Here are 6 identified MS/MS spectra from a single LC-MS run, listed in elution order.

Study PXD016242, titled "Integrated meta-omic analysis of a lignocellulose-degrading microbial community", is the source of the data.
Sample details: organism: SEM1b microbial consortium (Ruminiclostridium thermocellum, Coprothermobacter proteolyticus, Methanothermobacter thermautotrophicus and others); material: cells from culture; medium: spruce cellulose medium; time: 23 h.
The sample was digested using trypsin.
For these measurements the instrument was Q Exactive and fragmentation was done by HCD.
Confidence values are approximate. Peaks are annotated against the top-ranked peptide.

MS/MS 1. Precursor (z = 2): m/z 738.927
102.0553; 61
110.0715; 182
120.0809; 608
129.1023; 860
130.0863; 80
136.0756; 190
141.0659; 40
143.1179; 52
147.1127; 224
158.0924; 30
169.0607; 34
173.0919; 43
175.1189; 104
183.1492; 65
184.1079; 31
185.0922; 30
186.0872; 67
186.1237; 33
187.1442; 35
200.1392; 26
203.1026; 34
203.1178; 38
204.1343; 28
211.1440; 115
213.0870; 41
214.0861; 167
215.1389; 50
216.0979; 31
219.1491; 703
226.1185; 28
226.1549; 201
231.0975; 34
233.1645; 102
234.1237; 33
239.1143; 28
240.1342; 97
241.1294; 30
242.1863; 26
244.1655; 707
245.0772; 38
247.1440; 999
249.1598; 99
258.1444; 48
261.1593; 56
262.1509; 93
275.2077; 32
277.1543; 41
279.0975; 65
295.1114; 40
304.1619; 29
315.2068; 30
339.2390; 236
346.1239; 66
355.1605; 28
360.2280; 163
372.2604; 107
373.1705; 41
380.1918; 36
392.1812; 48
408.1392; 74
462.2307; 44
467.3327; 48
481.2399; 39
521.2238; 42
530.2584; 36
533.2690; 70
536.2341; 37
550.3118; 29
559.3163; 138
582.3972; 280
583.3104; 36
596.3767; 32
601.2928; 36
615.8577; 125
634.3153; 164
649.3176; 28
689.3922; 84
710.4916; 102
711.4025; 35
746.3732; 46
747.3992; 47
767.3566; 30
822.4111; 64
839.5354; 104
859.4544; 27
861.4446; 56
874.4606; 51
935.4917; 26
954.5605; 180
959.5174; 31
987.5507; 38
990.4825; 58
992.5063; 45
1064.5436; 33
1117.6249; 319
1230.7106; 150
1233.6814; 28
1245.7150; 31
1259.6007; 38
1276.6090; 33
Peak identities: 102.0553 [imm(E)]; 120.0809 [imm(F)]; 129.1023 [y1-H2O]; 130.0863 [y1-NH3]; 136.0756 [imm(Y)]; 147.1127 [y1]; 183.1492 [int. PI-CO]; 211.1440 [int. PI]; 219.1491 [a2]; 226.1549 [y2-H2O]; 233.1645 [int. FI-CO]; 240.1342 [int. EK-H2O]; 242.1863 [int. IK]; 244.1655 [y2]; 245.0772 [int. DE]; 247.1440 [b2]; 249.1598 [int. IY-CO]; 258.1444 [int. EK]; 261.1593 [int. FI]; 277.1543 [int. IY]; 279.0975 [int. YD]; 339.2390 [int. KPI]; 355.1605 [int. DEK-H2O]; 360.2280 [b3]; 372.2604 [y3]; 373.1705 [int. DEK]; 392.1812 [int. IYD]; 408.1392 [int. YDE]; 467.3327 [y4-H2O]; 521.2238 [int. IYDE]; 536.2341 [int. YDEK]; 550.3118 [y9-H2O++]; 559.3163 [y9++]; 582.3972 [y5]; 615.8577 [y10++]; 689.3922 [y11++]; 710.4916 [y6]; 767.3566 [b6]; 839.5354 [y7]; 954.5605 [y8]; 992.5063 [b8]; 1117.6249 [y9]; 1230.7106 [y10]; 1233.6814 [b10]
Candidate sequences: {"VFIYDEKPIKPK": "very high, 99%"}
Theoretical neutral mass: 1475.8388 Da | Matched intensity: 75% | Cleavages seen: 11 of 11 | Neutral mass: 1475.839 Da

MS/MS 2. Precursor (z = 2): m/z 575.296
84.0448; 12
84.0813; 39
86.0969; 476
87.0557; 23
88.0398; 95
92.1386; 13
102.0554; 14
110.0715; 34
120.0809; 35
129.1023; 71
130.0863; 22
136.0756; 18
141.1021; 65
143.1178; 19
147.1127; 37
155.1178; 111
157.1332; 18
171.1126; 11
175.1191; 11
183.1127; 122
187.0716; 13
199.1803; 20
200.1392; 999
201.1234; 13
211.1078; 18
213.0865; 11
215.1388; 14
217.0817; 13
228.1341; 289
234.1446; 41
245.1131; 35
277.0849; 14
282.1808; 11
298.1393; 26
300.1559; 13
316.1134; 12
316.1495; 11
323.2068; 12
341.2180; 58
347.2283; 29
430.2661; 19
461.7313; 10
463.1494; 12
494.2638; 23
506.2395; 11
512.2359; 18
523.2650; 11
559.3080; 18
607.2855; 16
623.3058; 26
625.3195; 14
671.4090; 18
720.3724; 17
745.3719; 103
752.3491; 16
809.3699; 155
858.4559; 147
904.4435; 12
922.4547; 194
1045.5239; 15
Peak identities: 84.0448 [imm(E-H2O)]; 84.0813 [imm(K-NH3)]; 86.0969 [imm(L/I)]; 87.0557 [a1]; 102.0554 [imm(E)]; 129.1023 [y1-H2O]; 130.0863 [y1-NH3]; 143.1178 [int. LG-CO]; 147.1127 [y1]; 171.1126 [int. LG]; 183.1127 [int. LS-H2O]; 187.0716 [int. GE]; 200.1392 [a2]; 201.1234 [int. LS]; 211.1078 [b2-NH3]; 228.1341 [b2]; 234.1446 [y2]; 277.0849 [int. EM(ox)]; 300.1559 [int. LGE]; 316.1134 [int. GEE]; 323.2068 [b3-H2O]; 341.2180 [b3]; 347.2283 [y3]; 430.2661 [y4-CH4SO]; 461.7313 [y8++]; 463.1494 [int. GEEM(ox)]; 494.2638 [y4]; 559.3080 [y5-CH4SO]; 623.3058 [y5]; 745.3719 [y7-CH4SO]; 752.3491 [y6]; 809.3699 [y7]; 858.4559 [y8-CH4SO]; 904.4435 [y8-H2O]; 922.4547 [y8]
Candidate sequences: {"NILGEEM(ox)LSK": "very high, 99%"}
Theoretical neutral mass: 1148.5747 Da | Matched intensity: 82% | Cleavages seen: 8 of 9 | Neutral mass: 1148.577 Da

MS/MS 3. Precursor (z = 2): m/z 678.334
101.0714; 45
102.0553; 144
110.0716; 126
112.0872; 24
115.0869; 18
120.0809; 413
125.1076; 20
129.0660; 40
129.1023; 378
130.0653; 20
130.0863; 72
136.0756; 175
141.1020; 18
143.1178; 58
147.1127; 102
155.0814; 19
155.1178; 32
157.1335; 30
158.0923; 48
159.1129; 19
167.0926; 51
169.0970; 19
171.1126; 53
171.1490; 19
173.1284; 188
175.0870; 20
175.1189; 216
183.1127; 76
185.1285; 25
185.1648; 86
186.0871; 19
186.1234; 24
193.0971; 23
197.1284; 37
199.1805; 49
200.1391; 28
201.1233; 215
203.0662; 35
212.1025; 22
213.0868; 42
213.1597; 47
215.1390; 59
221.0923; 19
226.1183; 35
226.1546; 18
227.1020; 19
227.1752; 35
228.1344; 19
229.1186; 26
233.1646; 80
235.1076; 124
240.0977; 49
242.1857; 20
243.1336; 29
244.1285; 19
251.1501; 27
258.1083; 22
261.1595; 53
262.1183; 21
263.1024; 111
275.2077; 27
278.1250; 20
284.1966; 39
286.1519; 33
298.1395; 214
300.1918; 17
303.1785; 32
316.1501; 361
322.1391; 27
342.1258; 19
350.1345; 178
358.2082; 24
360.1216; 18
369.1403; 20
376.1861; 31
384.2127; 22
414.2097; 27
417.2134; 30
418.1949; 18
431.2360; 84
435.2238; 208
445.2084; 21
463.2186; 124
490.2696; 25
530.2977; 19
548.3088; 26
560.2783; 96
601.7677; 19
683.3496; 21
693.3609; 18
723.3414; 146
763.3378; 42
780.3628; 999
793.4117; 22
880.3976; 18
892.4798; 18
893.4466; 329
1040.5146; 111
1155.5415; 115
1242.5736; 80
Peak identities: 101.0714 [imm(Q)]; 102.0553 [imm(E)]; 112.0872 [imm(R-NH3)]; 120.0809 [imm(F)]; 136.0756 [imm(Y)]; 143.1178 [int. IG-CO]; 158.0923 [y1-NH3]; 171.1126 [int. IG]; 173.1284 [a2]; 175.1189 [y1]; 183.1127 [b2-H2O]; 193.0971 [int. GY-CO]; 201.1233 [b2]; 203.0662 [int. SD]; 221.0923 [int. GY]; 233.1646 [int. FI-CO]; 235.1076 [int. DF-CO]; 240.0977 [int. EQ-H2O]; 258.1083 [int. EQ]; 261.1595 [int. FI]; 263.1024 [int. DF]; 286.1519 [y2-NH3]; 298.1395 [b3-H2O]; 303.1785 [y2]; 316.1501 [b3]; 350.1345 [int. SDF]; 376.1861 [int. DFI]; 414.2097 [y3-NH3]; 431.2360 [y3]; 435.2238 [a4]; 445.2084 [b4-H2O]; 463.2186 [b4]; 560.2783 [y4]; 723.3414 [y5]; 763.3378 [y6-NH3]; 780.3628 [y6]; 893.4466 [y7]; 1040.5146 [y8]; 1155.5415 [y9]; 1242.5736 [y10]
Candidate sequences: {"LSDFIGYEQQR": "very high, 99%"}
Theoretical neutral mass: 1354.6517 Da | Matched intensity: 71% | Cleavages seen: 10 of 10 | Neutral mass: 1354.653 Da

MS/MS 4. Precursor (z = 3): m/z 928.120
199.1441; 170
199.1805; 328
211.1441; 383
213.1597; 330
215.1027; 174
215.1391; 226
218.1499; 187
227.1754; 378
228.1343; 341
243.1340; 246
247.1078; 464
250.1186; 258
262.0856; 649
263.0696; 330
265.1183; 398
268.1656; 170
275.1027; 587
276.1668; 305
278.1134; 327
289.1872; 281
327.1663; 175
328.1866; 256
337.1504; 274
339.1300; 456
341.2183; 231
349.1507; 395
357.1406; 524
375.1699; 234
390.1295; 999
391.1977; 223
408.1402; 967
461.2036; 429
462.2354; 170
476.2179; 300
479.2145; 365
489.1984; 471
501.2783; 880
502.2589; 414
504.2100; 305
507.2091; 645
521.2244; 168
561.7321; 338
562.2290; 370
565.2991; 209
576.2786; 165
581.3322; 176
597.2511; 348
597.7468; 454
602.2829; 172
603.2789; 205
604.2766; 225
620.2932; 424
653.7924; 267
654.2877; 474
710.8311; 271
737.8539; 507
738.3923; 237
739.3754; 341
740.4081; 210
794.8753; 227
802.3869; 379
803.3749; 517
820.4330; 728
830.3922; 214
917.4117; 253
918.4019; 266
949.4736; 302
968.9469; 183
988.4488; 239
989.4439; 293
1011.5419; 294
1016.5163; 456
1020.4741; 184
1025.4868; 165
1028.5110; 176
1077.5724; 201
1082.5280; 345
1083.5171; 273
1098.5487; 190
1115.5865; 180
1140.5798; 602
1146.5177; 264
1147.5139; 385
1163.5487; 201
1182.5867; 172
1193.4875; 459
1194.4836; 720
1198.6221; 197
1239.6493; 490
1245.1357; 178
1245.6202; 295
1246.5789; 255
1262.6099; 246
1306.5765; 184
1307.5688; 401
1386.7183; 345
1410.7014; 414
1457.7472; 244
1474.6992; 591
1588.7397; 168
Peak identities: 218.1499 [y2]; 265.1183 [a2]; 275.1027 [b2-H2O]; 289.1872 [y3]; 328.1866 [int. DVI]; 341.2183 [int. ILN]; 349.1507 [int. NYA]; 390.1295 [b3-H2O]; 391.1977 [int. LNY]; 408.1402 [b3]; 462.2354 [int. LNYA]; 479.2145 [a4]; 489.1984 [b4-H2O]; 507.2091 [b4]; 565.2991 [y5]; 602.2829 [b5-H2O]; 620.2932 [b5]; 737.8539 [y14++]; 794.8753 [y15++]; 830.3922 [y16++]; 968.9469 [y18++]; 1016.5163 [y10]; 1025.4868 [y19++]; 1098.5487 [y11-NH3]; 1115.5865 [y11]; 1198.6221 [y12-CH4SO]; 1245.6202 [y23++]; 1262.6099 [y12]; 1410.7014 [y14-CH4SO]; 1474.6992 [y14]; 1588.7397 [y15]
Candidate sequences: {"EYDVIILNYANPDM(ox)VGHTGVFEAAK": "very high, 99%"}
Theoretical neutral mass: 2781.3320 Da | Matched intensity: 33% | Cleavages seen: 15 of 24 | Neutral mass: 2781.338 Da
Probable co-eluting peptide: AVPIYQTTSYVFNSPEHAANLFALKEPGNIYTR [z=4] - 268.1656 [b3]; 276.1668 [y2]; 820.4330 [y7]; 949.4736 [y8]; 1077.5724 [y9]

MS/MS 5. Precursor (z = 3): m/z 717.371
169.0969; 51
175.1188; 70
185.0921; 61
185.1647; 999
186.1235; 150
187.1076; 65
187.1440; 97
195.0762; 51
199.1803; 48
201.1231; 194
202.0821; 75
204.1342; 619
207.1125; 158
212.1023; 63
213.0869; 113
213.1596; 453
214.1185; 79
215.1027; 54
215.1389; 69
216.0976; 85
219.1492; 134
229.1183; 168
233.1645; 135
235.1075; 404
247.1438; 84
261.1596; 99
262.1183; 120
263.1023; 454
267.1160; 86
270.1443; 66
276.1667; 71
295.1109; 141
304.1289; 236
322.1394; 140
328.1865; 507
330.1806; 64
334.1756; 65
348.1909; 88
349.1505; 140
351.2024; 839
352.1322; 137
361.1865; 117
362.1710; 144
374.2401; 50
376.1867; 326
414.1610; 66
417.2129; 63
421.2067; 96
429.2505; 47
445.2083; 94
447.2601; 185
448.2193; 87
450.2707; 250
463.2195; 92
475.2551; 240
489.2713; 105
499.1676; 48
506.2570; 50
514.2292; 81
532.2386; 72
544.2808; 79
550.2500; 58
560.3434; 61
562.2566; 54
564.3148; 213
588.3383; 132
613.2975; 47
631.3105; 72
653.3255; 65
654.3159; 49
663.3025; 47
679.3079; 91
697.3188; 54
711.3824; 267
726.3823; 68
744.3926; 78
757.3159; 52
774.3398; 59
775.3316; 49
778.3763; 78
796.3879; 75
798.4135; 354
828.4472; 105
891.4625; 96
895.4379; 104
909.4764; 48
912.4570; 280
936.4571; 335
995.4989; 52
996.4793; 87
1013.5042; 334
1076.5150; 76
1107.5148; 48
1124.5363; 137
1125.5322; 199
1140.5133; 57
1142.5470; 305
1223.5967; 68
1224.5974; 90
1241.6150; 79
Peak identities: 185.1647 [a2]; 186.1235 [y2-H2O]; 187.1076 [y2-NH3]; 201.1231 [int. IS]; 202.0821 [int. NS]; 204.1342 [y2]; 207.1125 [int. SF-CO]; 213.1596 [b2]; 214.1185 [int. NV]; 215.1027 [int. VD]; 216.0976 [int. TN]; 219.1492 [int. FV-CO]; 229.1183 [int. VE]; 233.1645 [int. FI-CO]; 235.1075 [int. SF]; 247.1438 [int. FV]; 261.1596 [int. FI]; 262.1183 [int. FN]; 263.1023 [int. DF]; 304.1289 [int. SSF-H2O]; 322.1394 [int. SSF]; 328.1865 [b3]; 330.1806 [int. FIS-H2O]; 334.1756 [y3-NH3]; 348.1909 [int. FIS]; 349.1505 [int. NSF]; 351.2024 [y3]; 361.1865 [int. FNV]; 362.1710 [int. VDF]; 376.1867 [int. DFI]; 421.2067 [int. SSFV]; 447.2601 [a4]; 448.2193 [y8-NH3++]; 450.2707 [y4]; 463.2195 [int. DFIS]; 475.2551 [b4]; 560.3434 [a5]; 564.3148 [y5]; 588.3383 [b5]; 711.3824 [y6]; 744.3926 [b7-H2O]; 798.4135 [y7]; 891.4625 [b8-H2O]; 895.4379 [y8-NH3]; 909.4764 [b8]; 912.4570 [y8]; 995.4989 [y9-H2O]; 996.4793 [y9-NH3]; 1013.5042 [y9]; 1124.5363 [y10-H2O]; 1142.5470 [y10]; 1223.5967 [y11-H2O]; 1224.5974 [y11-NH3]; 1241.6150 [y11]
Candidate sequences: {"LVDFISSFVETNSFNVFGK": "very high, 99%"}
Theoretical neutral mass: 2149.0732 Da | Matched intensity: 75% | Cleavages seen: 14 of 18 | Neutral mass: 2149.091 Da

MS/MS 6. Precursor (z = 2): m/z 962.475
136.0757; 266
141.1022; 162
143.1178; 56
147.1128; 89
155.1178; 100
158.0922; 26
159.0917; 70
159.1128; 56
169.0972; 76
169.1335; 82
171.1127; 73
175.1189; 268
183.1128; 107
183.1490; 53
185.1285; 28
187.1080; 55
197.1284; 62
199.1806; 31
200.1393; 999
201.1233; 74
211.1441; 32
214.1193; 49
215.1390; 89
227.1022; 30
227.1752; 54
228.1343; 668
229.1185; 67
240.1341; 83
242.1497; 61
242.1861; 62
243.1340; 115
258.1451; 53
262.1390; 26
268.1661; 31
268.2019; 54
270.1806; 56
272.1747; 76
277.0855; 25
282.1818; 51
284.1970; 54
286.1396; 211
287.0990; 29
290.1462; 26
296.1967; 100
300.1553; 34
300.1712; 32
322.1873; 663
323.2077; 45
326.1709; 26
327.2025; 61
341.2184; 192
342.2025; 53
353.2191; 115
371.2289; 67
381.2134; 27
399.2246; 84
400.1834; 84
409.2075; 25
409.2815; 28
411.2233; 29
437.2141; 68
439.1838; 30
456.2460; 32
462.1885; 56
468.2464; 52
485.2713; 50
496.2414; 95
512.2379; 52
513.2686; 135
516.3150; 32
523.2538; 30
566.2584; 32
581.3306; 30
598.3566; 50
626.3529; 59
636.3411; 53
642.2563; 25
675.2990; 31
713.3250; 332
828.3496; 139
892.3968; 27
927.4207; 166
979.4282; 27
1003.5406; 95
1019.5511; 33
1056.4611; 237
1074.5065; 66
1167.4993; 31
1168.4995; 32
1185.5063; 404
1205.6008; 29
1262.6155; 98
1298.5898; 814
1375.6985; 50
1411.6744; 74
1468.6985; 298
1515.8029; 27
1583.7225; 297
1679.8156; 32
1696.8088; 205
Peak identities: 143.1178 [int. GI-CO]; 158.0922 [y1-NH3]; 171.1127 [int. GI]; 175.1189 [y1]; 199.1806 [int. IL-CO]; 200.1393 [a2]; 201.1233 [int. LD-CO]; 215.1390 [int. LE-CO]; 227.1752 [int. IL]; 228.1343 [b2]; 229.1185 [int. LD]; 243.1340 [int. LE]; 284.1970 [int. GIL]; 286.1396 [int. LDG]; 322.1873 [y2]; 323.2077 [b3-H2O]; 341.2184 [b3]; 342.2025 [int. ILD]; 399.2246 [int. ILDG]; 437.2141 [y3]; 456.2460 [b4]; 485.2713 [a5]; 496.2414 [b5-NH3]; 513.2686 [b5]; 566.2584 [y4]; 598.3566 [a6]; 626.3529 [b6]; 713.3250 [y5]; 828.3496 [y6]; 927.4207 [y7]; 1056.4611 [y8]; 1167.4993 [y9-H2O]; 1168.4995 [y9-H2O M+1]; 1185.5063 [y9]; 1298.5898 [y10]; 1411.6744 [y11]; 1468.6985 [y12]; 1583.7225 [y13]; 1696.8088 [y14]
Candidate sequences: {"NILDGILEEVDFEDFR": "very high, 99%"}
Theoretical neutral mass: 1922.9262 Da | Matched intensity: 68% | Cleavages seen: 14 of 15 | Neutral mass: 1922.935 Da